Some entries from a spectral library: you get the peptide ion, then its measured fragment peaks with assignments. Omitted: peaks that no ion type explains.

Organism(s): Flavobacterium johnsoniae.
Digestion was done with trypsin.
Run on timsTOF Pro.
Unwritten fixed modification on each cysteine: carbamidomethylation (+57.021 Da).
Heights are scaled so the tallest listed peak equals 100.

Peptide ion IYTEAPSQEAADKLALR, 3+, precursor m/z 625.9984
1599.837 [100](y(15)) 1298.705 [77](y(12)) 685.373 [30](y(13)^2) 1762.896 [26](y(16)) 881.946 [26](y(16)^2) 1498.772 [22](y(14))
619.999 [14](precursor-H2O^3) 791.411 [13](y(15)-H2O^2) 360.187 [10](b(3)-H2O) 715.443 [9](y(6)) 302.136 [8](internal TEA) 378.201 [7](b(3))
857.529 [6](y(8)) 600.411 [6](y(5)) 249.156 [6](a(2)) 400.185 [6](internal QEAA) 986.575 [6](y(9)) 873.440 [6](y(16)-NH3^2)
Certainty: firm